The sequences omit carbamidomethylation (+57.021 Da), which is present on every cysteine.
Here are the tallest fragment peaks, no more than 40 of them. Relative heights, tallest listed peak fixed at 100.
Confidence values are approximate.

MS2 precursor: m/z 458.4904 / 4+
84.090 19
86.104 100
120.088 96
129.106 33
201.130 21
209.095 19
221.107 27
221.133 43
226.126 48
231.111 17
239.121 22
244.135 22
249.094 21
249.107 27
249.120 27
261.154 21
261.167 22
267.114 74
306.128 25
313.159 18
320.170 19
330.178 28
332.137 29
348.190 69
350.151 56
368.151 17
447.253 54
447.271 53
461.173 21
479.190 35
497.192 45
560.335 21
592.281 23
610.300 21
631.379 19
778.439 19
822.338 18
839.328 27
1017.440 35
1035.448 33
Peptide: EHTEINDLTFAIVSNK
Confidence: high, 99%
Modifications: none
Formula: C80H127N21O28
Error: +9.0 ppm
Neutral mass: 1829.932 Da
Fragment assignments:
84.090 19 ?
86.104 100 ?
120.088 96 ?
129.106 33 ?
201.130 21 ?
209.095 19 ?
221.107 27 ?
221.133 43 ?
226.126 48 ?
231.111 17 internal-TF-H2O
239.121 22 a2
244.135 22 y2-NH3
249.094 21 b2-H2O
249.107 27 b4^2
249.120 27 internal-TF
261.154 21 y2
261.167 22 ?
267.114 74 b2
306.128 25 ?
313.159 18 ?
320.170 19 ?
330.178 28 y3-H2O
332.137 29 ?
348.190 69 y3
350.151 56 b3-H2O
368.151 17 b3
447.253 54 y4
447.271 53 ?
461.173 21 ?
479.190 35 b4-H2O
497.192 45 b4
560.335 21 y5
592.281 23 b5-H2O
610.300 21 b5
631.379 19 y6
778.439 19 y7
822.338 18 b7-NH3
839.328 27 b7
1017.440 35 ?
1035.448 33 b9-H2O

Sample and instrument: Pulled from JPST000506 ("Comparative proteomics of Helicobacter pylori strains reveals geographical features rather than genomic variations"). Sample details: organism: Helicobacter pylori. Proteins were digested with trypsin.